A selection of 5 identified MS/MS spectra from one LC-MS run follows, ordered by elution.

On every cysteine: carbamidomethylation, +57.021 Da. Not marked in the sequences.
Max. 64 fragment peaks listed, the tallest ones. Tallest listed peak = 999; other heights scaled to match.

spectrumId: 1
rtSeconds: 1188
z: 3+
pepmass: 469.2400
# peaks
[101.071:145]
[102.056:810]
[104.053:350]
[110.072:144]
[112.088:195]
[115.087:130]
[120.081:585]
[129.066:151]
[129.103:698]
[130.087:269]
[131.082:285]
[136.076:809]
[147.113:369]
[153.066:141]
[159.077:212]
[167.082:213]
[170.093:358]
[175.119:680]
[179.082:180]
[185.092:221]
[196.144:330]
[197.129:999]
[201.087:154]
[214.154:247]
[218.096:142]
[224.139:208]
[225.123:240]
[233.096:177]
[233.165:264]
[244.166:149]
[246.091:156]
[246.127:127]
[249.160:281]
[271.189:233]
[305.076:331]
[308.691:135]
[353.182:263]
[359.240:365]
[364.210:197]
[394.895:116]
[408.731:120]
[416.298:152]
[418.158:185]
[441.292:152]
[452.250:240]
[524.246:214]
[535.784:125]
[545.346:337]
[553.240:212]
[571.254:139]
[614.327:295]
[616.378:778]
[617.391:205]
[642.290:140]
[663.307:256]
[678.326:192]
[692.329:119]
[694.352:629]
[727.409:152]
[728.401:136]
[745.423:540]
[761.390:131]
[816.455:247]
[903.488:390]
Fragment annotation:
147.11  y1 +K
416.30  y3 +RL
545.35  y4 +E
616.38  y5 +A
308.69  y5++
745.42  y6 +E
816.46  y7 +A
408.73  y7++
903.49  y8 +S
452.25  y8++
129.10  y1-H2O
130.09  y1-NH3
727.41  y6-H2O
728.40  y6-NH3
364.21  y6-H2O++
224.14  b2-H2O
225.12  b2-NH3
353.18  b3-H2O
571.25  b5-H2O
642.29  b6-H2O
101.07  a1
214.15  a2
102.06  imm(E)
104.05  imm(M)
112.09  imm(R-NH3)
Peptide: QLEMSAEAERLK with an M+1 precursor
Posterior probability: 0.90
Residues the ladder does not order: Q1-M4, R10-L11

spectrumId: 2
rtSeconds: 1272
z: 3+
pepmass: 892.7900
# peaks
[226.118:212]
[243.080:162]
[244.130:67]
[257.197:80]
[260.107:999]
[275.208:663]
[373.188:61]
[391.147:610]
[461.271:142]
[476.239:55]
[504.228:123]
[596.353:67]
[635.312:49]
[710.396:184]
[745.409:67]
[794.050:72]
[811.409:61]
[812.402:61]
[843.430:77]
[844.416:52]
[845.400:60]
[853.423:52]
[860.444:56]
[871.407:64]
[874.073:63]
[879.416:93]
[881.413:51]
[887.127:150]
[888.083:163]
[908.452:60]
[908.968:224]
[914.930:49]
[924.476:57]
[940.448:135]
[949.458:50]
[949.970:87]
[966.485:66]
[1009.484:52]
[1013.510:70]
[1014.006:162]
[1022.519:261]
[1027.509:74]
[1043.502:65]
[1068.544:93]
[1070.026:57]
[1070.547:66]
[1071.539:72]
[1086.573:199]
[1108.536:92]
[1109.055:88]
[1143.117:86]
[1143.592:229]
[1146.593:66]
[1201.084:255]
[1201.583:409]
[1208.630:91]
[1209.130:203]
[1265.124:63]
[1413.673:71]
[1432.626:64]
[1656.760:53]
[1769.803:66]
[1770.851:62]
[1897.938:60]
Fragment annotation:
275.21  y2 +KK
461.27  y4 +AD
844.42  y15++
1022.52  y18++ +LDK
1086.57  y19++ +K
1143.12  y20++ +L
1208.63  y21++ +M
260.11  b2 +MQ
391.15  b3 +M
504.23  b4 +L
745.41  b6 +KL
860.44  b7 +D
1201.08  b21++
1265.12  b22++ +K
257.20  y2-H2O
1013.51  y18-H2O++
1014.01  y18-NH3++
243.08  b2-NH3
476.24  a4
244.13  internal DK
373.19  internal QML
1201.58  b21++ 13C
1209.13  y21++ 13C
Peptide: MQMLKLDKENALDRAEQAEADKK with an M+1 precursor
Posterior probability: 0.90
Residues the ladder does not order: M1-Q2, E9-E19, A20-D21

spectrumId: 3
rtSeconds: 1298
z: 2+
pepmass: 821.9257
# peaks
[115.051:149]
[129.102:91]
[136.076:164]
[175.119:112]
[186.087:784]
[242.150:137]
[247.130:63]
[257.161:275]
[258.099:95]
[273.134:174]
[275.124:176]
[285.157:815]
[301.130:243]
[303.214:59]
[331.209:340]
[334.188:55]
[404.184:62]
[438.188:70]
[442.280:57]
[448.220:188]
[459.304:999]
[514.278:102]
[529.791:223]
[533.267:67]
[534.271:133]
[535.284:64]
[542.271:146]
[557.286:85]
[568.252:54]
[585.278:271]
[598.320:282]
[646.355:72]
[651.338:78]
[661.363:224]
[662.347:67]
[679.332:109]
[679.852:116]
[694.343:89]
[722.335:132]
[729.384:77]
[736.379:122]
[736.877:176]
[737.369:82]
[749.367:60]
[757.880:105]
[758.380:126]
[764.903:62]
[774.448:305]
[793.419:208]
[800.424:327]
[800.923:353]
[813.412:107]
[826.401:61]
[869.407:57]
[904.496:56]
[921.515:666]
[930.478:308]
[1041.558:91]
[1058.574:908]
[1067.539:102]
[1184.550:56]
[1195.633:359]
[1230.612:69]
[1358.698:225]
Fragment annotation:
303.21  y2 +RK
459.30  y4 +GV
661.36  y6 +SD
774.45  y7 +I
921.52  y8 +F
1058.57  y9 +H
529.79  y9++
1195.63  y10 +H
598.32  y10++
1358.70  y11 +Y
679.85  y11++
729.38  y12++ +V
764.90  y13++ +A
115.05  b1 +[Carbamyl]-A
186.09  b2 +A
285.16  b3 +V
448.22  b4 +Y
585.28  b5 +H
722.34  b6 +H
869.41  b7 +F
1184.55  b10 +ISD
129.10  y1-H2O
442.28  y4-NH3
904.50  y8-NH3
257.16  a3
557.29  a5
694.34  a6
813.41  p-NH3++
247.13  internal HH-CO
273.13  internal YH-CO
275.12  internal HH
301.13  internal YH
438.19  internal YHH
136.08  imm(Y)
Peptide: [Carbamyl]-AAVYHHFISDGVRK
Posterior probability: 0.99
Error: -0.4 ppm
Residues the ladder does not order: S9-D10, G11-V12, R13-K14

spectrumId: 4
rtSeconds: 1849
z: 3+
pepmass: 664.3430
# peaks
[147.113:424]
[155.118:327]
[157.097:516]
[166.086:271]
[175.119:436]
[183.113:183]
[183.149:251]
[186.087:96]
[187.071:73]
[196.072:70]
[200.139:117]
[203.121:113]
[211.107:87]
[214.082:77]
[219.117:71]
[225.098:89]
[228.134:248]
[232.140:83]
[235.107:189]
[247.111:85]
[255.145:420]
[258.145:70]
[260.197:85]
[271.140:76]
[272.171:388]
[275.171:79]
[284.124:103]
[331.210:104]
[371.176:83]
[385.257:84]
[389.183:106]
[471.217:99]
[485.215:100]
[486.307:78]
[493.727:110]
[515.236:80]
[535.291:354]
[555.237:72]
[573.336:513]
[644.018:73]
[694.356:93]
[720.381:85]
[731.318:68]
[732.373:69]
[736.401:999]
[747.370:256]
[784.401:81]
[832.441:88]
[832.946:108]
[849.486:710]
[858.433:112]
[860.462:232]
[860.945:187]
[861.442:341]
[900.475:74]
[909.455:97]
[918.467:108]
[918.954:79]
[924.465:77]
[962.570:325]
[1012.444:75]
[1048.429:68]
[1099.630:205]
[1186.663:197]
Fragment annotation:
175.12  y1 +R
272.17  y2 +P
385.26  y3 +I
486.31  y4 +T
573.34  y5 +S
736.40  y6 +Y
849.49  y7 +L
962.57  y8 +L
1099.63  y9 +H
1186.66  y10 +S
832.44  y14++
860.95  y15++ +G
157.10  b1 +[Carbamyl]-L
271.14  b2 +N
255.15  y2-NH3
909.46  y16-NH3++
225.10  internal HS
832.95  y14++ 13C
861.44  y15++ 13C
Peptide: [Carbamyl]-LNGPQDHSHLLYSTIPR
Posterior probability: 0.99
Error: +2.6 ppm
Residues the ladder does not order: P4-H7

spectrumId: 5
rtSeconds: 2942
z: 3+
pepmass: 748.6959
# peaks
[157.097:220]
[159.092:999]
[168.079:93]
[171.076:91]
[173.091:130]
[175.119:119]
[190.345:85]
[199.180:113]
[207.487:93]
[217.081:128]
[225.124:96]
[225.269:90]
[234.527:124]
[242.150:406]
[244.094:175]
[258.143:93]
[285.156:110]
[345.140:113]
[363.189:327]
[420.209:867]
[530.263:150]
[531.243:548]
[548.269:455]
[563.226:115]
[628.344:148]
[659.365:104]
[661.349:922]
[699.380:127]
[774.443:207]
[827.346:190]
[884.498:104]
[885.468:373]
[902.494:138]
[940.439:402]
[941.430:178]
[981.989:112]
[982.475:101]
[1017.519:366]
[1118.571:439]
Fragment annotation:
363.19  y3 +SEK
420.21  y4 +G
548.27  y5 +Q
661.35  y6 +L
774.44  y7 +L
902.49  y8 +Q
1017.52  y9 +D
1118.57  y10 +T
157.10  b1 +[Carbamyl]-L
285.16  b2 +Q
530.26  b5 +SGT
827.35  b7 +HC
940.44  b8 +L
258.14  y2-H2O
173.09  y3-H2O++
531.24  y5-NH3
884.50  y8-H2O
885.47  y8-NH3
217.08  internal TD
242.15  internal QL
244.09  internal DQ
345.14  internal TDQ
159.09  imm(W)
Peptide: [Carbamyl]-LQSGTHCLWTDQLLQGSEK
Posterior probability: 0.99
Error: +0.8 ppm
Residues the ladder does not order: S3-T5, H6-C7, S17-K19

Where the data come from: The sample derives from Homo sapiens. Sample details: material: lung tissue; clinical group: lung squamous cell carcinoma tumor; method: label-free LC-MS/MS, Q Exactive, basic reversed-phase fractionation; fraction: bRPLC fraction 03. Digested with trypsin. Ion dissociation was performed by HCD.